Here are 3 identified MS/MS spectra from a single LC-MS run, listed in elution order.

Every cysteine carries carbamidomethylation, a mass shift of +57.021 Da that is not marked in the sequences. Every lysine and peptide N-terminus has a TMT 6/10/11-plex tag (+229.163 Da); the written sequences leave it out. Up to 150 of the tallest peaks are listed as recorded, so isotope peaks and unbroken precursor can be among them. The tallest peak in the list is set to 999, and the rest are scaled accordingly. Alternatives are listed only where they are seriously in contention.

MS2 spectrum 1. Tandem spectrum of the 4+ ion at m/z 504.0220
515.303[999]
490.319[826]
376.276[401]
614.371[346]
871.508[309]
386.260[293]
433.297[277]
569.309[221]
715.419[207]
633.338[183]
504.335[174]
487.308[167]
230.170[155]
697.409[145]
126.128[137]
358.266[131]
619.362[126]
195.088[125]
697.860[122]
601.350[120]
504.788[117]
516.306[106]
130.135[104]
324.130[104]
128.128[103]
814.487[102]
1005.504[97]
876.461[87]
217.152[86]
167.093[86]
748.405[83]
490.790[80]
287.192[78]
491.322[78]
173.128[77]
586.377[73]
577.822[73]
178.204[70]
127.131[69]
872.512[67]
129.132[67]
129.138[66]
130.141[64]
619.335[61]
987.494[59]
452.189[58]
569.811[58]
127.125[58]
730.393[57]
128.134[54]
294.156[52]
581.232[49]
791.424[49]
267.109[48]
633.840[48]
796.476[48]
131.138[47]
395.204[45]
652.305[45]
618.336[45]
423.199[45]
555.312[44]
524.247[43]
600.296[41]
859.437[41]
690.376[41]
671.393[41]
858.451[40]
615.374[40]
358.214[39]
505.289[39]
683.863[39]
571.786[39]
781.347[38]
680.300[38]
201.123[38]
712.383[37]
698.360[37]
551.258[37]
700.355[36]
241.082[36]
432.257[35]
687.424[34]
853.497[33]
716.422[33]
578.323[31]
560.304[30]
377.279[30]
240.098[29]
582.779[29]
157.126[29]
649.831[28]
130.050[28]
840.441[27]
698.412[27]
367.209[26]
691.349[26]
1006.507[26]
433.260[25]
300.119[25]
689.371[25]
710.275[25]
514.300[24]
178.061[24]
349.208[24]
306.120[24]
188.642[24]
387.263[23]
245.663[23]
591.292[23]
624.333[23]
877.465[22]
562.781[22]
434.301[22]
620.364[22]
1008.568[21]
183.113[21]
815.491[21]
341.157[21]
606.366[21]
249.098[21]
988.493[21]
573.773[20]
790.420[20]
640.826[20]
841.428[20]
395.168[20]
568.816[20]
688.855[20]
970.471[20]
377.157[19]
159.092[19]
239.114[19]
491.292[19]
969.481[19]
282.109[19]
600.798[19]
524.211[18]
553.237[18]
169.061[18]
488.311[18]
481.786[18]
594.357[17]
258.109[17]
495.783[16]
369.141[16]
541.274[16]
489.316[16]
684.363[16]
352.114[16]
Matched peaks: 126.128 -> reporter | 127.125 -> reporter | 127.131 -> reporter | 128.128 -> reporter | 128.134 -> reporter | 129.132 -> reporter | 129.138 -> reporter | 130.135 -> reporter | 130.141 -> reporter | 131.138 -> reporter | 167.093 -> int GH-CO | 173.128 -> int VT-CO | 183.113 -> int VT-H2O | 188.642 -> y_1 2+ | 195.088 -> int GH | 201.123 -> int VT | 217.152 -> y_2 2+ | 230.170 -> whole tag | 239.114 -> int HE-CO | 240.098 -> int EQ-H2O | 245.663 -> y_3 2+ | 249.098 -> int HE-H2O | 258.109 -> int EQ | 267.109 -> int HE | 287.192 -> b_1 | 294.156 -> int VGH | 306.120 -> int GHE-H2O | 324.130 -> int GHE | 358.266 -> a_2 | 376.276 -> y_1 | 377.157 -> int HEQ-H2O | 377.279 -> y_1 iso1 | 386.260 -> b_2 | 387.263 -> b_2 iso1 | 395.168 -> int HEQ | 395.204 -> int TVGH | 423.199 -> int VGHE | 433.297 -> y_2 | 434.301 -> y_2 iso1 | 452.189 -> int GHEQ | 487.308 -> a_3 | 488.311 -> a_3 iso1 | 490.319 -> y_3 | 491.322 -> y_3 iso1 | 495.783 -> b_8-H2O 2+ | 515.303 -> b_3 | 516.306 -> b_3 iso1 | 524.211 -> int HEQE | 560.304 -> b_9-H2O 2+ | 562.781 -> y_8-H2O 2+ | 569.309 -> b_9 2+ | 569.811 -> b_9 2+ iso1 | 571.786 -> y_8 2+ | 586.377 -> a_4 | 591.292 -> y_9-H2O 2+ | 600.296 -> y_9 2+ | 600.798 -> y_9 2+ iso1 | 601.350 -> y_4-H2O | 614.371 -> b_4 | 615.374 -> b_4 iso1 | 619.362 -> y_4 | 620.364 -> y_4 iso1 | 624.333 -> b_10-H2O 2+ | 633.338 -> b_10 2+ | 633.840 -> b_10 2+ iso1 | 640.826 -> y_10-H2O 2+ | 649.831 -> y_10 2+ | 687.424 -> a_5 | 688.855 -> b_11-H2O 2+ | 691.349 -> y_11-H2O 2+ | 697.409 -> b_5-H2O | 697.860 -> b_11 2+ | 698.360 -> b_11 2+ iso1 | 698.412 -> b_5-H2O iso1 | 700.355 -> y_11 2+ | 715.419 -> b_5 | 716.422 -> b_5 iso1 | 730.393 -> y_5-H2O | 748.405 -> y_5 | 796.476 -> b_6-H2O | 814.487 -> b_6 | 815.491 -> b_6 iso1 | 853.497 -> b_7-H2O | 858.451 -> y_6-H2O | 859.437 -> y_6-NH3 | 871.508 -> b_7 | 872.512 -> b_7 iso1 | 876.461 -> y_6 | 877.465 -> y_6 iso1 | 987.494 -> y_7-H2O | 988.493 -> y_7-H2O iso1 | 1005.504 -> y_7 | 1006.507 -> y_7 iso1 | 1008.568 -> b_8
Top hit: GVEVTVGHEQEEGGK
Certainty: 0.99
Other candidates: none

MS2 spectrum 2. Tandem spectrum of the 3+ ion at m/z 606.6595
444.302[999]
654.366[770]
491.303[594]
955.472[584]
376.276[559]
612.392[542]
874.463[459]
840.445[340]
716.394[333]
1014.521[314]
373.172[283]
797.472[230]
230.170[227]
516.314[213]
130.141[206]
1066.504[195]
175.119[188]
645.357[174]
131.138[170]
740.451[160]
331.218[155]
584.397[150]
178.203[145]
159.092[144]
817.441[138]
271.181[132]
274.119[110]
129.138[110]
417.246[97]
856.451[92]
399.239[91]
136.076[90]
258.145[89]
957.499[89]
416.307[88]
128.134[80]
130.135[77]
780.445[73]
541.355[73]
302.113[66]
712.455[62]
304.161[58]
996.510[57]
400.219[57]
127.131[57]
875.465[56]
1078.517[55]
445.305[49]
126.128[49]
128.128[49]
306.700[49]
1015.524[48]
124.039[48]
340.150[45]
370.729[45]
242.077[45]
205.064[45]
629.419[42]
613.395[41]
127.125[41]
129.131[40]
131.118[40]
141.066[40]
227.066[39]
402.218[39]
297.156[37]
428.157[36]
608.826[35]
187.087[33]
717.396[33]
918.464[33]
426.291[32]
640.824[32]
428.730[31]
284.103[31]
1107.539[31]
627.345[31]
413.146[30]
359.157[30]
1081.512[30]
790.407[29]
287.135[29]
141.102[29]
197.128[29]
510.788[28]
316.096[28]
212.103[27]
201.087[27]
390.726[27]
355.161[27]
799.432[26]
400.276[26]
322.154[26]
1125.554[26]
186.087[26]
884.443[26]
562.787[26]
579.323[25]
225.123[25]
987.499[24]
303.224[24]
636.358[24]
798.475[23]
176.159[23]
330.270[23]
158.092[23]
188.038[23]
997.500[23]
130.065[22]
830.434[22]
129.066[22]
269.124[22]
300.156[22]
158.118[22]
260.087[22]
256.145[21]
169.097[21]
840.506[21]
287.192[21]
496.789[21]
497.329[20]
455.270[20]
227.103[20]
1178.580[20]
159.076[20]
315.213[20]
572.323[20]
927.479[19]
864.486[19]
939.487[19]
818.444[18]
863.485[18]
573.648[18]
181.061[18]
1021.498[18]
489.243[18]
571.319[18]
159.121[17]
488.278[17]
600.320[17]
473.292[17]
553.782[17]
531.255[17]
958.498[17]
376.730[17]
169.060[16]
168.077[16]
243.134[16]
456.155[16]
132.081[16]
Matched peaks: 126.128 -> reporter | 127.125 -> reporter | 127.131 -> reporter | 128.128 -> reporter | 128.134 -> reporter | 129.131 -> reporter | 129.138 -> reporter | 130.135 -> reporter | 130.141 -> reporter | 131.138 -> reporter | 141.066 -> int GT-H2O | 141.102 -> int PA-CO | 158.092 -> y_1-NH3 | 159.076 -> int GT | 169.097 -> int PA | 175.119 -> y_1 | 186.087 -> int QG | 201.087 -> int AE | 205.064 -> int GM[Oxidation] | 225.123 -> int LE-H2O | 230.170 -> whole tag | 243.134 -> int LE | 287.135 -> y_2-NH3 | 297.156 -> int PAQ | 300.156 -> int AEV | 303.224 -> a_1 | 304.161 -> y_2 | 331.218 -> b_1 | 359.157 -> int GTAE | 399.239 -> y_3-H2O | 400.219 -> y_3-NH3 | 416.307 -> a_2 | 417.246 -> y_3 | 426.291 -> b_2-H2O | 428.730 -> y_8-H2O 2+ | 444.302 -> b_2 | 445.305 -> b_2 iso1 | 516.314 -> y_4 | 531.255 -> y_10-NH3 2+ | 541.355 -> b_3 | 584.397 -> a_4 | 612.392 -> b_4 | 613.395 -> b_4 iso1 | 627.345 -> y_5-H2O | 645.357 -> y_5 | 712.455 -> a_5 | 716.394 -> y_6 | 717.396 -> y_6 iso1 | 740.451 -> b_5 | 780.445 -> b_6-NH3 | 797.472 -> b_6 | 798.475 -> b_6 iso1 | 799.432 -> y_7-H2O | 817.441 -> y_7 | 818.444 -> y_7 iso1 | 856.451 -> y_8-H2O | 874.463 -> y_8 | 875.465 -> y_8 iso1 | 927.479 -> b_7-NH3 | 957.499 -> y_9-CH4SO | 958.498 -> y_9-CH4SO iso1 | 1014.521 -> y_10-CH4SO | 1015.524 -> y_10-CH4SO iso1 | 1021.498 -> y_9 | 1078.517 -> y_10
Top hit: TLPAQGM[Oxidation]GTAEVLER
Certainty: 0.99
Other candidates: none

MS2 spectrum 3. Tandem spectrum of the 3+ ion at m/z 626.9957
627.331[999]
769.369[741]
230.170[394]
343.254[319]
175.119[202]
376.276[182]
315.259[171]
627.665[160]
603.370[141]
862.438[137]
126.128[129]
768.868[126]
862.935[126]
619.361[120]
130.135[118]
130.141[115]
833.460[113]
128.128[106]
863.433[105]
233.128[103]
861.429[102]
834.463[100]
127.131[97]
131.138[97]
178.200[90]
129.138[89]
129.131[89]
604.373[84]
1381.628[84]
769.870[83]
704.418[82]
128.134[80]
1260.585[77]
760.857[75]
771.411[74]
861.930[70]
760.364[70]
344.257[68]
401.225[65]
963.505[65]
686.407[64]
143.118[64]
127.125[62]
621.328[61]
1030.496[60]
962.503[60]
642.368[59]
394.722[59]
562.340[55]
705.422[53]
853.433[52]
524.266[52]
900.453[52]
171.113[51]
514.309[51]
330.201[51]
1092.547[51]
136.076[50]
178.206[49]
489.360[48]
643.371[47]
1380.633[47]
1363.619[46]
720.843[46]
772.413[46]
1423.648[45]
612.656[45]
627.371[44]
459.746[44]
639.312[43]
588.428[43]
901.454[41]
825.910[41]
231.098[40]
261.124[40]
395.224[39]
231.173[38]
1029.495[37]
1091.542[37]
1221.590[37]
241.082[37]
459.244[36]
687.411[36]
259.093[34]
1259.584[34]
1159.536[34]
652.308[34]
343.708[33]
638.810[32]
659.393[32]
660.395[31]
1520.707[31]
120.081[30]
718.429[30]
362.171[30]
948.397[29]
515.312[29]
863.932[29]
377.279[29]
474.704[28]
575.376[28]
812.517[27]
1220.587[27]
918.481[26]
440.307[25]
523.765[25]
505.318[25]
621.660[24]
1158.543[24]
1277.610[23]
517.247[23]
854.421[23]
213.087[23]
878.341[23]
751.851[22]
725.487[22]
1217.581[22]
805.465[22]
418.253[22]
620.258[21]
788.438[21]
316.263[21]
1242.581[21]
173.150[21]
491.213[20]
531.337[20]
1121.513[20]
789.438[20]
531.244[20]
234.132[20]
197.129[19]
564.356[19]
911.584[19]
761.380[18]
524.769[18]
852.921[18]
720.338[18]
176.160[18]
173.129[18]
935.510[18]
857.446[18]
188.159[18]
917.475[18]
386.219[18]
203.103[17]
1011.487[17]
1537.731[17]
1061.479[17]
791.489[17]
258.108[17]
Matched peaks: 126.128 -> reporter | 127.125 -> reporter | 127.131 -> reporter | 128.128 -> reporter | 128.134 -> reporter | 129.131 -> reporter | 129.138 -> reporter | 130.135 -> reporter | 130.141 -> reporter | 131.138 -> reporter | 136.076 -> imm. Y | 175.119 -> y_1 | 230.170 -> whole tag | 231.173 -> whole tag iso1 | 315.259 -> a_1 | 316.263 -> a_1 iso1 | 330.201 -> y_5 2+ | 343.254 -> b_1 | 344.257 -> b_1 iso1 | 362.171 -> int PYT | 394.722 -> y_6 2+ | 395.224 -> y_6 2+ iso1 | 401.225 -> y_3-NH3 | 418.253 -> y_3 | 440.307 -> b_2 | 459.244 -> y_7 2+ | 491.213 -> int PYTE | 514.309 -> y_4-NH3 | 515.312 -> y_4-NH3 iso1 | 523.765 -> y_8 2+ | 531.337 -> y_4 | 575.376 -> a_3 | 603.370 -> b_3 | 604.373 -> b_3 iso1 | 620.258 -> int PYTEE | 638.810 -> y_10 2+ | 639.312 -> y_10 2+ iso1 | 642.368 -> y_5-NH3 | 643.371 -> y_5-NH3 iso1 | 659.393 -> y_5 | 686.407 -> b_4-H2O | 687.411 -> b_4-H2O iso1 | 704.418 -> b_4 | 705.422 -> b_4 iso1 | 720.338 -> y_11 2+ | 768.868 -> y_12 2+ | 771.411 -> y_6-NH3 | 772.413 -> y_6-NH3 iso1 | 788.438 -> y_6 | 789.438 -> y_6 iso1 | 805.465 -> a_5 | 833.460 -> b_5 | 834.463 -> b_5 iso1 | 900.453 -> y_7-NH3 | 901.454 -> y_7-NH3 iso1 | 917.475 -> y_7 | 962.503 -> b_6 | 963.505 -> b_6 iso1 | 1029.495 -> y_8-NH3 | 1091.542 -> b_7 | 1092.547 -> b_7 iso1 | 1158.543 -> y_9-NH3 | 1220.587 -> b_8 | 1221.590 -> b_8 iso1 | 1259.584 -> y_10-NH3
Top hit: LPYTEEEEQLSRR
Certainty: 0.99
Other candidates: none

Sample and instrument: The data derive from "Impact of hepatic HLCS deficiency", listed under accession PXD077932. The specimen is from Mus musculus. Sample details: run type: fraction series; material: liver; genotype: Hlcs floxed; time: 24 h fasted; tmt mix: eGFP-injected control and iCre-injected Hlcs liver knockout; fraction: 19. Protein cleavage by trypsin. Run on Orbitrap Fusion Lumos, fragmented with HCD.